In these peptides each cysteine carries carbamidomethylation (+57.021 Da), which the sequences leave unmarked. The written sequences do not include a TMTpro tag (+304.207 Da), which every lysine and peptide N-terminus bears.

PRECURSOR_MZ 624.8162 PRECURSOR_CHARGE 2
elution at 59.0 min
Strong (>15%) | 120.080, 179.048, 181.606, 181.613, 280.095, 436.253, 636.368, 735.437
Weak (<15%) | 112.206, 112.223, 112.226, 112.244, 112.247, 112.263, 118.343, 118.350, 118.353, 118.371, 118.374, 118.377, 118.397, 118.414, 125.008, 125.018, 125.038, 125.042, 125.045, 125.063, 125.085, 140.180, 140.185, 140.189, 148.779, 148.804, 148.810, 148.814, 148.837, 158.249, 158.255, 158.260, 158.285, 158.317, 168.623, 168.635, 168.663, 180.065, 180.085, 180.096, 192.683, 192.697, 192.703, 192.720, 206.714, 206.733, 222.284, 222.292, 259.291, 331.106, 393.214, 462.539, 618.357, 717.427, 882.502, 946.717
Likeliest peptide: MLSVFSTC
Posterior probability: 99%
Chemical formula: C48[13C]7H90N10[15N]2O16S2; Precursor mass error: -2.9 ppm; Matched intensity: 25%; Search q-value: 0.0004; Observed mass: 1247.618 Da
Marked peaks: 179.048 = y1 | 280.095 = y2 | 436.253 = b1 | 636.368 = b3 | 735.437 = b4 | 882.502 = b5 | 618.357 = b3-H2O | 717.427 = b4-H2O | 120.080 = immonium F

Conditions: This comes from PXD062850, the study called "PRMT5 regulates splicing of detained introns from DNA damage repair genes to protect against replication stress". The sample was taken from Homo sapiens. The sample: material: Merkel cell carcinoma cells. The peptides come from proteins digested with trypsin. The measurements used Orbitrap Eclipse as the mass spectrometer and HCD for fragmentation.